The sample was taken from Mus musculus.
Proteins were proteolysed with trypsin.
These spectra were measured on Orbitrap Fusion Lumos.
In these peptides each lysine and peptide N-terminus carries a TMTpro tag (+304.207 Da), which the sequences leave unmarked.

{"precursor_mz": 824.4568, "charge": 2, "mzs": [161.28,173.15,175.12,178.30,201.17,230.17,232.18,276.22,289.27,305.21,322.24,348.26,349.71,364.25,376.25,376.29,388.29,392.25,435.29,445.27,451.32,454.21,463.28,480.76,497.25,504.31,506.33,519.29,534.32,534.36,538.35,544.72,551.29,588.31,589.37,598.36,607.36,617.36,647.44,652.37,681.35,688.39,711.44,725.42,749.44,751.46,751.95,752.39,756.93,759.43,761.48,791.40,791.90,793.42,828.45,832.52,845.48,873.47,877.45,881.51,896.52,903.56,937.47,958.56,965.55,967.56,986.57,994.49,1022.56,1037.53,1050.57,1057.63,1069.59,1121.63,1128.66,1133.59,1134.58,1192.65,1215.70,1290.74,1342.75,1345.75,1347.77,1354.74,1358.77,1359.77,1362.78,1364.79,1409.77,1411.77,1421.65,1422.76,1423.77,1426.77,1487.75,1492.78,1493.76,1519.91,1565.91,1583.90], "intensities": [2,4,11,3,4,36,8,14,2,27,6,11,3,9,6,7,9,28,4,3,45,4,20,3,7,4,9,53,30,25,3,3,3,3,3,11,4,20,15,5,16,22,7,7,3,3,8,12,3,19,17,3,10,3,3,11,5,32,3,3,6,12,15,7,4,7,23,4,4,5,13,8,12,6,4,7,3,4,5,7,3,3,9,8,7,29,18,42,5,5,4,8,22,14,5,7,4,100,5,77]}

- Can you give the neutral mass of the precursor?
  M = (m/z − 1.00728) × 2 = 1646.899 Da.

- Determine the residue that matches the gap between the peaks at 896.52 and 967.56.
  The gap is 71.04, which matches alanine (A), residue mass 71.04.

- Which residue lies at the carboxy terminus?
  K (lysine).

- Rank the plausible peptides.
  SAAM(ox)AANLM(ox)K (99%)

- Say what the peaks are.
  - y1, 451.32
- b7-CH4SO, 873.47
- b3, 534.32
- b1, 392.25
- intact tag, 305.21
- y2-CH4SO, 534.36
- b5-CH4SO, 688.39
- b4-CH4SO, 617.36
- b2, 463.28
- b6-CH4SO, 759.43
- y4-CH4SO, 761.48
- b4, 681.35
- b7, 937.47
- y3-CH4SO, 647.44
- b8, 1050.57
- y6-CH4SO, 903.56
- b5, 752.39
- y2, 598.36
- y5-CH4SO, 832.52
- a1, 364.25
- a3, 506.33
- y6, 967.56
- b9-CH4SO, 1133.59
- y3, 711.44
- y5, 896.52
- y8-CH4SO, 1121.63
- a2, 435.29
- a8, 1022.56
- b2-H2O, 445.27

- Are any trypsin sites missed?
  Zero missed sites.